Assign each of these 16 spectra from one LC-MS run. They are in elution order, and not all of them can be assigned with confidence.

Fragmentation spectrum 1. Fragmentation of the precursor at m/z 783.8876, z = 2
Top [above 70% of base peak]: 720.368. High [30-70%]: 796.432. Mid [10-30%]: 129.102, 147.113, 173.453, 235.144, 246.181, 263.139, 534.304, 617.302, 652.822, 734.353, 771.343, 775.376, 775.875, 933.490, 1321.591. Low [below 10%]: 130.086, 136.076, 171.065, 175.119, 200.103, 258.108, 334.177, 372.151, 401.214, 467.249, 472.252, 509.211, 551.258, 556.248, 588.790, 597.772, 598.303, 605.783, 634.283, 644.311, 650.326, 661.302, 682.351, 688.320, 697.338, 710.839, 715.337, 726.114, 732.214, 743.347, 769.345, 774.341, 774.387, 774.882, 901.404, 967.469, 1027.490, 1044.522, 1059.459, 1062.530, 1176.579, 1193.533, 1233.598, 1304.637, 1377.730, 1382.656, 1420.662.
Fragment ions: 147.113 -> y1+ +K, 246.181 -> y2+ +V, 796.432 -> y7+, 933.490 -> y8+ +H, 467.249 -> y8++, 1062.530 -> y9+ +E, 1176.579 -> y10+ +N, 588.790 -> y10++, 1233.598 -> y11+ +G, 617.302 -> y11++, 1304.637 -> y12+ +A, 652.822 -> y12++, 734.353 -> y13++ +Y, 263.139 -> b2+ +VY, 334.177 -> b3+ +A, 634.283 -> b6+ +GNE, 771.343 -> b7+ +H, 1193.533 -> b11+, 1321.591 -> b12+ +Q, 661.302 -> b12++, 1420.662 -> b13+ +V, 710.839 -> b13++, 129.102 -> y1-H2O+, 130.086 -> y1-NH3+, 682.351 -> y6-NH3+, 1044.522 -> y9-H2O+, 644.311 -> y12-NH3++, 235.144 -> a2+, 743.347 -> a7+, 774.882 -> parent-H2O++, 775.376 -> parent-NH3++, 200.103 -> AQ internal, 372.151 -> AGNE internal, 551.258 -> PH[+15.9949]TAQ internal, 650.326 -> PH[+15.9949]TAQV internal, 136.076 -> imm Y, 775.875 -> parent-NH3++ isotope
ID: VYAGNEHPH[+15.9949]TAQVK 0.65; VYAGNEHP[+15.9949]HTAQVK 0.05; something else 0.30
The peaks do not settle the modification site.

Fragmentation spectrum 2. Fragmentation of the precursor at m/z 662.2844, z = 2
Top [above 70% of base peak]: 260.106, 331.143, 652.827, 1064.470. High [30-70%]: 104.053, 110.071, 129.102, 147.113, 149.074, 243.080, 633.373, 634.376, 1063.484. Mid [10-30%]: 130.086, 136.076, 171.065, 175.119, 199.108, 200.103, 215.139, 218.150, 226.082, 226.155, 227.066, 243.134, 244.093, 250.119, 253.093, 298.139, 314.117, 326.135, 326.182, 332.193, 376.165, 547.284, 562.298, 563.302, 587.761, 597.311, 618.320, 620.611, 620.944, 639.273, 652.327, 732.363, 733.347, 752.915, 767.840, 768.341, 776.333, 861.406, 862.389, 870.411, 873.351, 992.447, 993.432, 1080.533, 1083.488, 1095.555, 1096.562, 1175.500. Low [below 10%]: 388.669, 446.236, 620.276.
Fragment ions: 147.113 -> y1+ +K, 218.150 -> y2+ +A, 332.193 -> y3+ +N, 446.236 -> y4+ +N, 547.284 -> y5+ +T, 618.320 -> y6+ +A, 733.347 -> y7+ +N[+0.9840], 862.389 -> y8+ +E, 993.432 -> y9+ +M, 1064.470 -> y10+ +A, 260.106 -> b2+ +MQ, 331.143 -> b3+ +A, 129.102 -> y1-H2O+, 130.086 -> y1-NH3+, 1175.500 -> y11-NH3+, 587.761 -> y11-H2O++, 243.080 -> b2-NH3+, 314.117 -> b3-NH3+, 104.053 -> imm M
ID: MQAMEN[+0.9840]ATNNAK 0.95

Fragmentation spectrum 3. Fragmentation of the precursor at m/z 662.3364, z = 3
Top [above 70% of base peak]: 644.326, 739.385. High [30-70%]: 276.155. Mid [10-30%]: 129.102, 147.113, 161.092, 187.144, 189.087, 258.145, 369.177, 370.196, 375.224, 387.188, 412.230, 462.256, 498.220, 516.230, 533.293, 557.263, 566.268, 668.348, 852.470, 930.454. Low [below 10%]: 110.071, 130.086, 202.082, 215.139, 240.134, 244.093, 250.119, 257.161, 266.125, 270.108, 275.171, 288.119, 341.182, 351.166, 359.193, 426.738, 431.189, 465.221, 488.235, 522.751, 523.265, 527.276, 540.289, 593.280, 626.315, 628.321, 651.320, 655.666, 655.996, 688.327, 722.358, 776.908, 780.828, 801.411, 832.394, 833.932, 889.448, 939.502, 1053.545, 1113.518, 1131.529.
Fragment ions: 147.113 -> y1+ +K, 275.171 -> y2+ +Q, 412.230 -> y3+ +H, 540.289 -> y4+ +Q, 668.348 -> y5+ +Q, 739.385 -> y6+ +A, 370.196 -> y6++, 852.470 -> y7+ +I, 426.738 -> y7++, 939.502 -> y8+ +S, 1053.545 -> y9+ +N, 527.276 -> y9++, 776.908 -> y13++, 833.932 -> y14++ +N, 189.087 -> b2+ +TS, 431.189 -> b4+ +QN, 688.327 -> b6+ +KE, 801.411 -> b7+ +L, 930.454 -> b8+ +E, 522.751 -> b9++ +N, 1131.529 -> b10+ +S, 566.268 -> b10++, 722.358 -> b13++ +IAQ, 129.102 -> y1-H2O+, 130.086 -> y1-NH3+, 257.161 -> y2-H2O+, 258.145 -> y2-NH3+, 523.265 -> y4-NH3+, 651.320 -> y5-NH3+, 889.448 -> y15-NH3++, 1113.518 -> b10-H2O+, 557.263 -> b10-H2O++, 161.092 -> a2+, 655.666 -> parent-H2O+++, 655.996 -> parent-NH3+++, 202.082 -> NS internal, 244.093 -> EN internal, 266.125 -> QH internal, 465.221 -> AQQH internal, 110.071 -> imm H
ID: TSQNKELENSIAQQHQK with an M+2 precursor 0.99

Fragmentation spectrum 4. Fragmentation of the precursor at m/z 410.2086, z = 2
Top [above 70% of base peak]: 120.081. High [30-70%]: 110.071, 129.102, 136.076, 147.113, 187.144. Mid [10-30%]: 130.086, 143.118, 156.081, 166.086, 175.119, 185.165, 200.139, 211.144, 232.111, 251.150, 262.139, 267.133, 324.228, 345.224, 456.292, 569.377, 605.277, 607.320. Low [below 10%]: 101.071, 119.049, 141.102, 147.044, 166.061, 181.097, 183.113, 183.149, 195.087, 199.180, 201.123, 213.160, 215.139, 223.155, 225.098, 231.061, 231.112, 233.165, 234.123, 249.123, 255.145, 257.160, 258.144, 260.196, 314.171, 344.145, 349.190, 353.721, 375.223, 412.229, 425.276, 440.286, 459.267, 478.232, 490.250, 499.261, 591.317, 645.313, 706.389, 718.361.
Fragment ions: 147.113 -> y1+ +K, 262.139 -> y2+ +D, 375.223 -> y3+ +L, 490.250 -> y4+ +D, 605.277 -> y5+ +D, 718.361 -> y6+ +L, 215.139 -> b2+ +TL, 129.102 -> y1-H2O+, 130.086 -> y1-NH3+, 187.144 -> a2+
ID: TLDDLDK 0.99

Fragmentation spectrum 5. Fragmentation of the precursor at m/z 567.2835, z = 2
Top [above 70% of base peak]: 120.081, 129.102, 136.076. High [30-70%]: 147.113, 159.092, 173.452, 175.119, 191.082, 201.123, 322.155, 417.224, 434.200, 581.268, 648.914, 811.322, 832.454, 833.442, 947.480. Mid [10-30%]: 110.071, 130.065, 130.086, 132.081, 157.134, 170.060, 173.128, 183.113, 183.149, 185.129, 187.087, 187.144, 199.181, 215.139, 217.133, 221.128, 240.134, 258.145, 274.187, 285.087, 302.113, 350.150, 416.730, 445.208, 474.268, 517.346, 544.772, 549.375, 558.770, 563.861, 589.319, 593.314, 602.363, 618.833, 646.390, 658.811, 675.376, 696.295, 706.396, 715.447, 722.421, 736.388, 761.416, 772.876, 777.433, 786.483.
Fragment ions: 175.119 -> y1+ +R, 517.346 -> y4+ +TIK, 646.390 -> y5+ +E, 761.416 -> y6+ +D, 832.454 -> y7+ +A, 416.730 -> y7++, 947.480 -> y8+ +D, 302.113 -> b2+ +WD, 558.770 -> parent-NH3++, 159.092 -> imm W
ID: WDADETIKR 0.99

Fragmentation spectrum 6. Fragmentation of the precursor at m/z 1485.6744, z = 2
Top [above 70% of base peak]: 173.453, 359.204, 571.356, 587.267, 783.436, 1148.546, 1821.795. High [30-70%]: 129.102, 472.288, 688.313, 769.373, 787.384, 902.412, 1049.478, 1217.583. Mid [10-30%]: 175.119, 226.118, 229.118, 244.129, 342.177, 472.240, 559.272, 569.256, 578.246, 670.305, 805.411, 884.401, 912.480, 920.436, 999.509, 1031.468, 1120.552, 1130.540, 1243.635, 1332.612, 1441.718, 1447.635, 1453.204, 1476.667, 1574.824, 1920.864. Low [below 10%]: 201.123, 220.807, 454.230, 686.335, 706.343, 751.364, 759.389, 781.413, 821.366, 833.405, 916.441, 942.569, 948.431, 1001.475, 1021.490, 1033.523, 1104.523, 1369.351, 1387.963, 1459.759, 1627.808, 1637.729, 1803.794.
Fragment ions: 175.119 -> y1+ +R, 359.204 -> y3+ +PS, 472.288 -> y4+ +L, 571.356 -> y5+ +V, 783.436 -> y7+ +PD, 912.480 -> y8+ +E, 999.509 -> y9+ +S, 1217.583 -> y11+ +SM, 1332.612 -> y12+ +D, 1447.635 -> y13+ +D, 1821.795 -> y16+ +PNY, 1920.864 -> y17+ +V, 229.118 -> b2+ +DL, 472.240 -> b4+ +DK, 587.267 -> b5+ +D, 688.313 -> b6+ +T, 787.384 -> b7+ +V, 902.412 -> b8+ +D, 1049.478 -> b9+ +F, 1148.546 -> b10+ +V, 1637.729 -> b14+, 342.177 -> y3-NH3+, 1803.794 -> y16-H2O+, 454.230 -> b4-H2O+, 569.256 -> b5-H2O+, 670.305 -> b6-H2O+, 769.373 -> b7-H2O+, 884.401 -> b8-H2O+, 1031.468 -> b9-H2O+, 201.123 -> a2+, 559.272 -> a5+, 759.389 -> a7+, 1021.490 -> a9+, 1120.552 -> a10+, 1476.667 -> parent-NH3++, 244.129 -> DK internal
ID: DLDKDTVDFVPNYDDSMSEPDVLPSR with an M+1 precursor 0.99

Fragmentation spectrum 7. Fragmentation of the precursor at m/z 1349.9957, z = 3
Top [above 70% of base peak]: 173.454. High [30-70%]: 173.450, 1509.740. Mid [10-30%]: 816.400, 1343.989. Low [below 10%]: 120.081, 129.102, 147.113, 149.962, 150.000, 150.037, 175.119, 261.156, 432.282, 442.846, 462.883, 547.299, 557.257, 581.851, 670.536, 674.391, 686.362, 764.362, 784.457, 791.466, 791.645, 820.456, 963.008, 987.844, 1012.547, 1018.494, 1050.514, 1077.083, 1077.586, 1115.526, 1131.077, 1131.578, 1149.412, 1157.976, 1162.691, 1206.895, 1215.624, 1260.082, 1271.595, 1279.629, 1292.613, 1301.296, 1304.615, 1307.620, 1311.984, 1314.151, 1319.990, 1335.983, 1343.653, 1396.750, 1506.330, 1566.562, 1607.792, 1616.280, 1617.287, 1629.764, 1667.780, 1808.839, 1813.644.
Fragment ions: 147.113 -> y1+ +K, 432.282 -> y4+ +TLA, 791.466 -> y7+ +PVY, 1162.691 -> y10+ +KSR, 581.851 -> y10++, 1215.624 -> y20++, 1616.280 -> y28++, 547.299 -> b4+, 816.400 -> b7+ +PGD, 1018.494 -> b9+ +TT, 129.102 -> y1-H2O+, 1343.653 -> parent-H2O+++, 1343.989 -> parent-NH3+++, 120.081 -> imm F
ID: NIYRPGDTTPTGC[+57.0215]SPDVFC[+57.0215]LEELFDKSRPVYTLAK with an M+1 precursor 0.90

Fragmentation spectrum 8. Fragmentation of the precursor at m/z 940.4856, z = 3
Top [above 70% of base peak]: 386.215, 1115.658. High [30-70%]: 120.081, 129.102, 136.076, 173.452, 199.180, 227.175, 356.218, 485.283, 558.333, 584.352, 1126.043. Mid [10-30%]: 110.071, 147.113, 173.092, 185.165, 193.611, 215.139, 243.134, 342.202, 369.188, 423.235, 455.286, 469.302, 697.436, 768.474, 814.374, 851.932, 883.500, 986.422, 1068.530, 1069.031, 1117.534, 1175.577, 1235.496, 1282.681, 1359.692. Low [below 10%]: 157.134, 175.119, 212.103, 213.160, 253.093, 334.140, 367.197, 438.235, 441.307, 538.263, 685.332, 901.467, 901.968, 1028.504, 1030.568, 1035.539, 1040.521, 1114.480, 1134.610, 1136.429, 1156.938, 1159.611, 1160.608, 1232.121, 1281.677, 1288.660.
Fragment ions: 147.113 -> y1+ +K, 367.197 -> y3+ +GY, 438.235 -> y4+ +A, 1115.658 -> y10+, 558.333 -> y10++, 851.932 -> y15++, 901.467 -> y16++ +V, 1068.530 -> y19++ +GNY, 1126.043 -> y20++ +N[+0.9840], 1175.577 -> y21++ +V, 1232.121 -> y22++ +L, 227.175 -> b2+ +LL, 356.218 -> b3+ +E, 469.302 -> b4+ +L, 129.102 -> y1-H2O+, 1117.534 -> y20-NH3++, 199.180 -> a2+, 441.307 -> a4+, 185.165 -> LV-CO internal, 213.160 -> LV internal, 215.139 -> TI internal, 243.134 -> LE internal, 342.202 -> ELV internal, 369.188 -> DPR internal, 455.286 -> LELV internal, 136.076 -> imm Y, 901.968 -> y16++ isotope, 1069.031 -> y19++ isotope
ID: LLELVN[+0.9840]GNYVNGWDDPRLPTIAGYK with an M+1 precursor 0.80; LLELVNGN[+0.9840]YVNGWDDPRLPTIAGYK with an M+1 precursor 0.10

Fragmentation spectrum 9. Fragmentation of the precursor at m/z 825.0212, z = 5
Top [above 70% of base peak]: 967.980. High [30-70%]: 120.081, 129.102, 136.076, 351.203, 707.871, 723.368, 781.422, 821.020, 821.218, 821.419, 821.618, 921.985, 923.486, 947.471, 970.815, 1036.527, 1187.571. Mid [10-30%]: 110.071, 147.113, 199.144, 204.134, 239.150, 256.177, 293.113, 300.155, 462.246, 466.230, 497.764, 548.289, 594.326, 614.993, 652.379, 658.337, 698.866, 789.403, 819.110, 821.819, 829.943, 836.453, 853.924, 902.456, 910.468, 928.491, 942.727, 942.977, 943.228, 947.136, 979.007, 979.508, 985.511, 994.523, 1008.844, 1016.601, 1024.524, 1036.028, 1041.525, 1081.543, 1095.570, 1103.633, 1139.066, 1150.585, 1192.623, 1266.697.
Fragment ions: 147.113 -> y1+ +K, 204.134 -> y2+ +G, 351.203 -> y3+ +F, 466.230 -> y4+ +D, 594.326 -> y5+ +K, 723.368 -> y6+ +E, 836.453 -> y7+ +L, 923.486 -> y8+ +S, 462.246 -> y8++, 994.523 -> y9+ +A, 497.764 -> y9++, 1095.570 -> y10+ +T, 548.289 -> y10++, 829.943 -> y15++, 921.985 -> y17++ +PS, 614.993 -> y17+++, 979.007 -> y18++ +N, 1036.028 -> y19++ +N, 256.177 -> b2+ +VR, 652.379 -> b6+, 781.422 -> b7+ +E, 928.491 -> b8+ +F, 985.511 -> b9+ +G, 1187.571 -> b11+ +SD, 658.337 -> b12++ +K, 707.871 -> b13++ +V, 789.403 -> b14++ +Y, 853.924 -> b15++ +E, 910.468 -> b16++ +L, 967.980 -> b17++ +D, 1024.524 -> b18++ +I, 1081.543 -> b19++ +N, 947.136 -> b25+++, 970.815 -> b26+++ +A, 129.102 -> y1-H2O+, 239.150 -> b2-NH3+, 120.081 -> b2-NH3++, 698.866 -> b13-H2O++, 821.020 -> parent-NH3^5, 293.113 -> YE internal, 300.155 -> IAD internal, 110.071 -> imm H, 136.076 -> imm Y, 821.218 -> parent-NH3^5 isotope, 821.419 -> parent-NH3^5 2nd isotope, 821.618 -> parent-NH3^5 3rd isotope, 947.471 -> b25+++ isotope, 979.508 -> y18++ isotope, 1036.527 -> y19++ isotope
ID: VRPIADEFGSDKVYELDINNPSHLEALTASLEKDFGK with an M+3 precursor 0.70; VRPIADEFGSDKVYELDINN[+0.9840]PSHLEALTASLEKDFGK with an M+2 precursor 0.20; VRPIADEFGSDKVYELDIN[+0.9840]NPSHLEALTASLEKDFGK with an M+2 precursor 0.05
A deamidated peptide is hard to tell from a heavier isotope of the unmodified one.

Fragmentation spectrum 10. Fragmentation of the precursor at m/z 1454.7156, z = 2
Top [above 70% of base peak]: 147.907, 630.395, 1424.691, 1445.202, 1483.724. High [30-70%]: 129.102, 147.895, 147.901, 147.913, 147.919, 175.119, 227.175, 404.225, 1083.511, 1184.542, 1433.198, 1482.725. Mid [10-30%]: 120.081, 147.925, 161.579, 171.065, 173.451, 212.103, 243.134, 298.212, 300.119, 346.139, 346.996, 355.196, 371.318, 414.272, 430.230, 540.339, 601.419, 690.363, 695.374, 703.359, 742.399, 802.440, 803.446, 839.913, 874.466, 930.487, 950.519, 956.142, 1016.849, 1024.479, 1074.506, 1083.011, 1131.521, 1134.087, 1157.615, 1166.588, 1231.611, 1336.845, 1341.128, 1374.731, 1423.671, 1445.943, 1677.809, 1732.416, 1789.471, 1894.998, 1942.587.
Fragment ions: 430.230 -> y4+, 703.359 -> y7+ +ATT, 930.487 -> y10+ +GAV, 1157.615 -> y12+ +QV, 129.102 -> y1-H2O+, 300.119 -> b3-H2O+, 1445.202 -> parent-H2O++
ID: STEISDTPSGSANAGIYVQVGAVATTPDAK with an M+1 precursor 0.55; something else 0.45

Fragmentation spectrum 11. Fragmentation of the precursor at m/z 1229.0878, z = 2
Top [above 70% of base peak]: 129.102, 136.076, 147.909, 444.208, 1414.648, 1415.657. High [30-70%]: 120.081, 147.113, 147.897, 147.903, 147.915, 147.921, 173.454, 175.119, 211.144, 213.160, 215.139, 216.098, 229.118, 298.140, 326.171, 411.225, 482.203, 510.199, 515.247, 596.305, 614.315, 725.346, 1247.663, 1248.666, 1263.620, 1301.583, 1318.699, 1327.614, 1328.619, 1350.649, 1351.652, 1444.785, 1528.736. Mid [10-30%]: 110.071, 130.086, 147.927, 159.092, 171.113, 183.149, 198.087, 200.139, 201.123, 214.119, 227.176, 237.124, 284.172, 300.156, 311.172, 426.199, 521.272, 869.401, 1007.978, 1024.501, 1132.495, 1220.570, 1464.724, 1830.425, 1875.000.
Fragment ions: 147.113 -> y1+ +K, 284.172 -> y2+ +H, 869.401 -> y7+, 1327.614 -> y11+, 1414.648 -> y12+ +S, 216.098 -> b2+ +NT, 444.208 -> b4+ +ID, 515.247 -> b5+ +A, 614.315 -> b6+ +V, 129.102 -> y1-H2O+, 130.086 -> y1-NH3+, 1263.620 -> y11-CH4SO+, 1350.649 -> y12-CH4SO+, 198.087 -> b2-H2O+, 311.172 -> b3-H2O+, 426.199 -> b4-H2O+, 596.305 -> b6-H2O+, 725.346 -> b7-H2O+, 1024.501 -> b9-H2O+, 300.156 -> IDA internal, 110.071 -> imm H, 120.081 -> imm F, 159.092 -> imm W, 1328.619 -> y11+ isotope, 1351.652 -> y12-CH4SO+ isotope, 1415.657 -> y12+ isotope
ID: NTIDAVEWISPVFDFSM[+15.9949]GFHK with an M+1 precursor 0.90

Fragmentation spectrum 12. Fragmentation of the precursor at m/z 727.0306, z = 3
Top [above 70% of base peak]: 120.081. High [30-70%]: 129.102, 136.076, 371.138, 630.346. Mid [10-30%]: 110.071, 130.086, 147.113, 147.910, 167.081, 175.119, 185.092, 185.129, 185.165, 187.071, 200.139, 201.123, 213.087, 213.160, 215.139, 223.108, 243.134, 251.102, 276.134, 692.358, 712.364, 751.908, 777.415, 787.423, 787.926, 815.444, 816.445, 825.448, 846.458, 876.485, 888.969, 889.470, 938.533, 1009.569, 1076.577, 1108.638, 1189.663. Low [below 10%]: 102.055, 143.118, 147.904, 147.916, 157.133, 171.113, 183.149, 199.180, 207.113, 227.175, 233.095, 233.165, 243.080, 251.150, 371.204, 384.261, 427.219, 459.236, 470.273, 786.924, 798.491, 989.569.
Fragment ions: 147.113 -> y1+ +K, 712.364 -> y6+, 825.448 -> y7+ +L, 938.533 -> y8+ +L, 1009.569 -> y9+ +A, 1108.638 -> y10+ +V, 129.102 -> y1-H2O+, 130.086 -> y1-NH3+, 200.139 -> y2-H2O+, 201.123 -> y2-NH3+, 692.358 -> y12-NH3++, 243.080 -> b2-H2O+, 371.138 -> b3-H2O+, 102.055 -> a1+, 233.095 -> a2+, 110.071 -> imm H, 120.081 -> imm F, 136.076 -> imm Y
ID: EMQFLEYEVALLLEDHAK with an M+1 precursor 0.90

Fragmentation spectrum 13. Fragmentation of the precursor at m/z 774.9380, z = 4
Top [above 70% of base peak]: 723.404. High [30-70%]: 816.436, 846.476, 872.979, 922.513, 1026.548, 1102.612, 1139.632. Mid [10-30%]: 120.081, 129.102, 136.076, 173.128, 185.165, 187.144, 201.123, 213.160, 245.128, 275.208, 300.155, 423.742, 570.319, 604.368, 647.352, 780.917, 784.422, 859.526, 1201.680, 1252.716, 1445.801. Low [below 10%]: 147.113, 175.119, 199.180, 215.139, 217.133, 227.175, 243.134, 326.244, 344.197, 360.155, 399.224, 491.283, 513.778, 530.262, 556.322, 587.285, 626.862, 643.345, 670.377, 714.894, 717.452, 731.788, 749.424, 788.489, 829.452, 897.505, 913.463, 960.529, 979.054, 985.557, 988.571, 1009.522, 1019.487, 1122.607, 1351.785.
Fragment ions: 147.113 -> y1+ +K, 275.208 -> y2+ +K, 491.283 -> y4+ +TD, 604.368 -> y5+ +L, 717.452 -> y6+ +I, 788.489 -> y7+ +A, 859.526 -> y8+ +A, 988.571 -> y9+ +E, 1102.612 -> y10+ +N, 1201.680 -> y11+ +V, 1445.801 -> y13+ +PF, 723.404 -> y13++, 780.917 -> y14++ +D, 816.436 -> y15++ +A, 872.979 -> y16++ +L, 922.513 -> y17++ +V, 979.054 -> y18++ +I, 670.377 -> b6+, 784.422 -> b7+ +N, 897.505 -> b8+ +L, 1026.548 -> b9+ +E, 513.778 -> b9++, 1139.632 -> b10+ +L, 570.319 -> b10++, 1252.716 -> b11+ +I, 626.862 -> b11++, 1351.785 -> b12+ +V, 129.102 -> y1-H2O+, 714.894 -> y13-NH3++, 1009.522 -> b9-NH3+, 1122.607 -> b10-NH3+, 185.165 -> IV-CO internal, 187.144 -> LT-CO internal, 199.180 -> LI-CO internal, 213.160 -> IV internal, 215.139 -> LT internal, 217.133 -> PF-CO internal, 227.175 -> LI internal, 243.134 -> LE internal, 245.128 -> PF internal, 300.155 -> ALD internal, 326.244 -> LIV internal, 344.197 -> PFV internal, 360.155 -> DPF internal, 399.224 -> VLAD internal, 587.285 -> PFVNE internal, 120.081 -> imm F
ID: IKEALDNLELIVLADPFVNEAAILTDKK with an M+1 precursor 0.99

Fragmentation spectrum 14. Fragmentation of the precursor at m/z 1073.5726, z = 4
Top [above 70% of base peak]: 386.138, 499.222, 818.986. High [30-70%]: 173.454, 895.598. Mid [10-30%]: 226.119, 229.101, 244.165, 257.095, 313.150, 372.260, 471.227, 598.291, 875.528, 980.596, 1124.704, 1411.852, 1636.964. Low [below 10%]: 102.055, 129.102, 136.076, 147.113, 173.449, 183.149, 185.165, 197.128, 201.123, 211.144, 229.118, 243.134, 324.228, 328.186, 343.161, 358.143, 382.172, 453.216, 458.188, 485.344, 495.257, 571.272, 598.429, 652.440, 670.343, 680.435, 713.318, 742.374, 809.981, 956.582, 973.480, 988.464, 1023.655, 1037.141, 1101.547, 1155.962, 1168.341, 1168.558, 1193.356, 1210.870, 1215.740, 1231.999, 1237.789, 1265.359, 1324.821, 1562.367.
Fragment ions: 147.113 -> y1+ +K, 244.165 -> y2+ +P, 372.260 -> y3+ +K, 485.344 -> y4+ +I, 598.429 -> y5+ +L, 895.598 -> y8+ +PSI, 1023.655 -> y9+ +Q, 1124.704 -> y10+ +T, 1237.789 -> y11+ +I, 1324.821 -> y12+ +S, 1411.852 -> y13+ +S, 1636.964 -> y15+ +PQ, 818.986 -> y15++, 875.528 -> y16++ +L, 980.596 -> y18++ +PI, 1037.141 -> y19++ +L, 1562.367 -> y28++, 1155.962 -> y31+++ +DNI, 1231.999 -> y33+++ +DL, 257.095 -> b2+ +C[+39.9949]L, 386.138 -> b3+ +E, 499.222 -> b4+ +I, 598.291 -> b5+ +V, 713.318 -> b6+ +D, 1168.558 -> b10+, 129.102 -> y1-H2O+, 809.981 -> y15-H2O++, 229.101 -> a2+, 358.143 -> a3+, 471.227 -> a4+, 183.149 -> LP-CO internal, 201.123 -> SI internal, 211.144 -> LP internal, 226.119 -> PQ internal, 229.118 -> DL internal, 243.134 -> LE internal, 313.150 -> PQS internal, 324.228 -> LPI internal, 328.186 -> IVD internal, 343.161 -> LDN internal, 458.188 -> DLDN internal, 652.440 -> PSILIK internal, 102.055 -> imm E, 136.076 -> imm Y
ID: C[+39.9949]LEIVDLDNIEEDSAYIKDLPILPQSSITQPSILIKPK 0.75; something else 0.25

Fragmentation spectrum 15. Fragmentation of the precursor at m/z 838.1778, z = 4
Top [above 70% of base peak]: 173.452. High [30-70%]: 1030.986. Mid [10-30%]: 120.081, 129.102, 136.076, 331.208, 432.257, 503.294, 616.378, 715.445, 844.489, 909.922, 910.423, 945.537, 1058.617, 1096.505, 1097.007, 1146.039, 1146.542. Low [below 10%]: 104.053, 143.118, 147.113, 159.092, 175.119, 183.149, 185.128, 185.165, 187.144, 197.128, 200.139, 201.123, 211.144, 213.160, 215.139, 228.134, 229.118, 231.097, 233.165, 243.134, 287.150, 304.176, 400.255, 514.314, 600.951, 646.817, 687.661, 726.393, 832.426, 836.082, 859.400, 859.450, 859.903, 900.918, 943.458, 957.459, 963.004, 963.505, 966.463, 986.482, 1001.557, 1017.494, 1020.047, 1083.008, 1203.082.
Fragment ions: 175.119 -> y1+ +R, 331.208 -> y3+ +GV, 432.257 -> y4+ +T, 503.294 -> y5+ +A, 616.378 -> y6+ +I, 715.445 -> y7+ +V, 844.489 -> y8+ +E, 945.537 -> y9+ +T, 1058.617 -> y10+ +L, 304.176 -> b2+ +FR, 514.314 -> b4+ +PL, 726.393 -> b6+ +PD, 1001.557 -> b8+ +KF, 859.400 -> b14++, 909.922 -> b15++ +T, 966.463 -> b16++ +I, 1030.986 -> b17++ +E, 687.661 -> b17+++, 1096.505 -> b18++ +M, 1146.039 -> b19++ +V, 287.150 -> b2-NH3+, 900.918 -> b15-H2O++, 957.459 -> b16-H2O++, 183.149 -> PL-CO internal, 185.128 -> IA internal, 185.165 -> VL-CO internal, 187.144 -> TI-CO internal, 197.128 -> TI-H2O internal, 201.123 -> EV-CO internal, 211.144 -> PL internal, 213.160 -> VL internal, 215.139 -> TI internal, 229.118 -> EV internal, 231.097 -> TE internal, 243.134 -> IE internal, 104.053 -> imm M, 120.081 -> imm F, 859.903 -> b14++ isotope, 910.423 -> b15++ isotope, 1097.007 -> b18++ isotope, 1146.542 -> b19++ isotope
ID: FRPLPDKFPEMDEDTIEMVLTEVIATGVR with an M+1 precursor 0.99

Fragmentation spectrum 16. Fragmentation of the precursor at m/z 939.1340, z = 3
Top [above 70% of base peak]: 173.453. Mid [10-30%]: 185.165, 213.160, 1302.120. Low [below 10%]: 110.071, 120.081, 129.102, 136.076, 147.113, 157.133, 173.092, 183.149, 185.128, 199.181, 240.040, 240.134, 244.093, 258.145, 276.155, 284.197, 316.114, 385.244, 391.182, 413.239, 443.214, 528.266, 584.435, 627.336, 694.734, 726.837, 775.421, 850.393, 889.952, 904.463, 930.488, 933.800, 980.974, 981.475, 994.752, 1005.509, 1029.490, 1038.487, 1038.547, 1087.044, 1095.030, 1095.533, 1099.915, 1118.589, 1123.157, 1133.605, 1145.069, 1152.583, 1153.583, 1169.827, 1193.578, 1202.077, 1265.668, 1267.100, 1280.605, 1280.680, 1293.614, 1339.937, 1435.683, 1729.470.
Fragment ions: 147.113 -> y1+ +K, 276.155 -> y2+ +E, 391.182 -> y3+ +D, 775.421 -> y7+, 904.463 -> y8+ +E, 1005.509 -> y9+ +T, 1152.583 -> y10+ +F, 1265.668 -> y11+ +L, 980.974 -> y17++, 1038.487 -> y18++ +D, 1095.030 -> y19++ +I, 1202.077 -> y21++ +DV, 1302.120 -> y23++ +AE, 213.160 -> b2+ +VL, 284.197 -> b3+ +A, 413.239 -> b4+ +E, 528.266 -> b5+ +D, 627.336 -> b6+ +V, 129.102 -> y1-H2O+, 258.145 -> y2-H2O+, 1029.490 -> y18-H2O++, 1293.614 -> y23-NH3++, 185.165 -> a2+, 385.244 -> a4+, 316.114 -> AED internal, 443.214 -> DVID internal, 120.081 -> imm F, 981.475 -> y17++ isotope, 1095.533 -> y19++ isotope
ID: VLAEDVIDTITNEVLFTEGTLIDEK, carrying a calcium ion in place of two protons (+37.947 Da) at an undetermined site 0.90

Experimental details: Species in the dataset: Sulfurospirillum multivorans and Sulfurospirillum cavolei NBRC 109482. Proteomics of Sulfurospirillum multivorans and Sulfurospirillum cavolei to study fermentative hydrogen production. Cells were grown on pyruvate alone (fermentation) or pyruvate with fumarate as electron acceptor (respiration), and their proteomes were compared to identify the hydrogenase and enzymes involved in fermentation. Conditions of this sample: material: cells; extract: crude extract, short SDS gel cleanup. Proteins were subjected to digestion with trypsin. Acquisition details: instrument Orbitrap Fusion, fragmentation HCD.